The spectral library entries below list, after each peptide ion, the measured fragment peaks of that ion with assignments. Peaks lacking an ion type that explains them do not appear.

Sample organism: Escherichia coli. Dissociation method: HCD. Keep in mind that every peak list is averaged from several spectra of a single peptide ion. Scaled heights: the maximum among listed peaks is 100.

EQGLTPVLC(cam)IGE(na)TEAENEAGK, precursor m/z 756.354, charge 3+
1542.675   27 y14+, 1429.587   34 y13+, 1269.558   24 y12+,
1156.470   48 y11+, 948.434   13 y9+, 869.902   25 y16++,
847.380   13 y8+, 771.845   14 y14++, 718.337   20 y7+,
647.300   14 y6+, 518.256   21 y5+, 511.251   23 b5-H2O+,
470.243   17 int(PVLC(cam)), 404.215   12 y4+, 400.220   12 int(QGLT),
386.204   11 y4-H2O+, 310.213   24 int(PVL), 298.176   17 int(TPV),
297.120   100 b3-H2O+, 275.172   49 y3+, 272.161   23 int(GLT),
258.109   31 b2+, 254.150   24 int(GLT-H2O), 241.082   14 b2-NH3+,
240.098   83 b2-H2O+, 215.139   23 int(LT), 204.134   81 y2+,
199.108   16 int(TP), 197.129   70 int(PV), 187.144   13 int(LT-CO),
187.108   18 y2-NH3+, 186.124   20 y2-H2O+, 186.087   12 int(QG),
169.134   76 int(PV-CO), 147.113   49 y1+, 133.043   24 immonium C(cam),
130.086   32 y1-NH3+, 129.102   59 y1-H2O+, 129.066   84 int(AG),
102.055   60 a1+, 101.071   20 immonium Q
Posterior probability: 0.99